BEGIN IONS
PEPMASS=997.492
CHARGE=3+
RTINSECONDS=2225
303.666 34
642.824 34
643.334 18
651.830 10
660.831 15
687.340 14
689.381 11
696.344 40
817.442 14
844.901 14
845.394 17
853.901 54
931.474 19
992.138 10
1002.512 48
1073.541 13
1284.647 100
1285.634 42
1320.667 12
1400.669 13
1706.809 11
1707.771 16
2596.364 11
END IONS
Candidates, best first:
* EAGEKLLGHADAQAAEDPNAANQTAADAIK - fairly confident
Formula: C124H200N38O48 | Calculated monoisotopic mass: 2989.4377 Da | Explained intensity: 75% | Bonds covered: 8 of 29 | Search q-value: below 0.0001 | Residues whose order the peaks leave open: E1-Q13, A15-D17, P18-N19, T24-K30
Fragment assignments:
y13 1284.65
b17(2+) 853.90
y10 1002.51
b14(2+) 696.34
y13(2+) 642.82
y9 931.47
b17-17(2+) 845.39
b13(2+) 660.83
b14-18(2+) 687.34
b17-18(2+) 844.90
y8 817.44
y11 1073.54
b13 1320.67
y7 689.38
b17 1706.81
b13-18(2+) 651.83

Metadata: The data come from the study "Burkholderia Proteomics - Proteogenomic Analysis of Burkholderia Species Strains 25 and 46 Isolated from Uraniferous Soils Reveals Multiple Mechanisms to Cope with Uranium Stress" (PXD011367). The sample analysed here came from Burkholderia sp. H5.7(2011). Cleavage enzyme: trypsin. The experiment used Q Exactive as its mass spectrometer.